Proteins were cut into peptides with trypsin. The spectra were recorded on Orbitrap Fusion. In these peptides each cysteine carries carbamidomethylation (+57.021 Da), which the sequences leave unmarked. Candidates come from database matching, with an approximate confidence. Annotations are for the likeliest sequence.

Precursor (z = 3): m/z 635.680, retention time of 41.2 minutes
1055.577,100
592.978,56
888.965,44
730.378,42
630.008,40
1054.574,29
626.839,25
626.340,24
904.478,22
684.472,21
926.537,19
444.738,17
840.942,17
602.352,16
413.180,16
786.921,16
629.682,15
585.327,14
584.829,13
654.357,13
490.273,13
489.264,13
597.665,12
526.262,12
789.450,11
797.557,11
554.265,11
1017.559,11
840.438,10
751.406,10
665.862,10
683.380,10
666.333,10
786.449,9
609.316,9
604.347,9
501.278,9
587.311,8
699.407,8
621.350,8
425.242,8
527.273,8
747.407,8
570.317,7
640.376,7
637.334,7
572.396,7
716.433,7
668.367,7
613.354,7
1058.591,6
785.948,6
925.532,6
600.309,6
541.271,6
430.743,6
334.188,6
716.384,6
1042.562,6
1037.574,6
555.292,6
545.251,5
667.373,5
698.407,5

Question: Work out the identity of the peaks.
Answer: y6 789.450; y7 +D 904.478; y8 +L 1017.559; y10++ +PH 626.340; y12++ +EI 747.407; y13++ +W 840.438; y14++ +P 888.965; y14+++ 592.978; b4 541.271; b5 +I 654.357; b6 +P 751.406; b7++ +H 444.738; b8++ +L 501.278; b10++ +DT 609.316; b11++ +L 665.862; b12++ +E 730.378; b13++ +L 786.921; b5-NH3 637.334; b10-H2O++ 600.309; p-H2O+++ 629.682; p-NH3+++ 630.008; internal PWE 413.180; internal PWEI 526.262; y10++ isotope 626.839; y13++ isotope 840.942

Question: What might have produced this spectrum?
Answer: KPWEIPHLDTLELWK, 99%